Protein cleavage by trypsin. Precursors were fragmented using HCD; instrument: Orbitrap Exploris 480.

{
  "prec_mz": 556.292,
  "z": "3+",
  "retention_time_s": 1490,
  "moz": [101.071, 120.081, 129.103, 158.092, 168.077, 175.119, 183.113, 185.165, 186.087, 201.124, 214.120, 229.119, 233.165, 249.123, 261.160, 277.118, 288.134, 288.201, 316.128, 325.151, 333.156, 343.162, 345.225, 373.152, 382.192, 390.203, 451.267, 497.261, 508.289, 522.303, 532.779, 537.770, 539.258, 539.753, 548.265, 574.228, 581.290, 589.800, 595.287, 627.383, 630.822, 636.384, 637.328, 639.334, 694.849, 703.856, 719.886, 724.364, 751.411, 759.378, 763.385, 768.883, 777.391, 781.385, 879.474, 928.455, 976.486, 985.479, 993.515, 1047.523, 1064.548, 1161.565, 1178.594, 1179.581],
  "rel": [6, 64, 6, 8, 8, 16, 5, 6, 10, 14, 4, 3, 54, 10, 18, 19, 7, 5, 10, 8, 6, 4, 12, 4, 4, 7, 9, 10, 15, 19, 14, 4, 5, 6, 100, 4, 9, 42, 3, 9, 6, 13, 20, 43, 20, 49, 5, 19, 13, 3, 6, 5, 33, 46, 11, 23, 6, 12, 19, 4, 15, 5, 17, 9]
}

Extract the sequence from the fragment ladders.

The neutral mass calculated from the precursor m/z 556.292 and charge 3+ is 1665.854 Da.

Starting from water plus a proton (19.018), the y series reads from the C-terminus:
y1 175.119: +156.101 = R
y2 288.201: +113.082 = L/I
y3 345.225: +57.024 = G
y4 508.289: +163.064 = Y
y5 636.384: +128.095 = K
y6 751.411: +115.027 = D
y7 879.474: +128.063 = Q
y8 993.515: +114.041 = N
y9 1064.548: +71.033 = A
y10 1178.594: +114.046 = N
Delta (MH+ - last y): 488.27 = a stretch of undetermined residues

Take a proton (1.007) as the start and read the b series from the N-terminus:
b2 261.160: +260.153 = possibly F + L/I (order not shown)
b3 390.203: +129.043 = E

Between the cleavages of b 390.203 and y 1178.594, by the precursor mass: 99.07 = V

The steps fix [gap 260.153]EVNANQDKYGLR, where a mass stands for residues that they leave open. L stands for leucine or isoleucine, which have the same mass.

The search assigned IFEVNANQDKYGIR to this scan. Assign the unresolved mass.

260.153 Da is IF, whose residues add up to 260.152.
Its calculated mass is 1665.847 Da, and the precursor gives 1665.854.

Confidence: 99%
Labelled peaks:
| m/z | ion |
|---|---|
| 101.071 | immonium Q |
| 120.081 | immonium F |
| 158.092 | y(1)-NH3 |
| 175.119 | y(1) |
| 201.124 | int. EV-CO |
| 214.120 | int. VN |
| 229.119 | int. EV |
| 233.165 | a(2) |
| 249.123 | int. FE-CO |
| 261.160 | b(2) |
| 277.118 | int. FE |
| 288.201 | y(2) |
| 325.151 | int. EVN-H2O |
| 343.162 | int. EVN |
| 345.225 | y(3) |
| 390.203 | b(3) |
| 497.261 | y(8)++ |
| 508.289 | y(4) |
| 532.779 | y(9)++ |
| 581.290 | y(10)-NH3++ |
| 589.800 | y(10)++ |
| 630.822 | y(11)-NH3++ |
| 636.384 | y(5) |
| 639.334 | y(11)++ |
| 694.849 | y(12)-H2O++ |
| 703.856 | y(12)++ |
| 751.411 | y(6) |
| 768.883 | y(13)-NH3++ |
| 777.391 | y(13)++ |
| 879.474 | y(7) |
| 976.486 | y(8)-NH3 |
| 993.515 | y(8) |
| 1047.523 | y(9)-NH3 |
| 1064.548 | y(9) |
| 1161.565 | y(10)-NH3 |
| 1178.594 | y(10) |
Looks chimeric with: QGFGSDAYLR, charge 2, m/z 557.27; its peaks: b(2) 186.087, b(3) 333.156, y(3) 451.267, y(4) 522.303, y(5) 637.328, y(6) 724.364, y(7) 781.385, y(8) 928.455, y(9) 985.479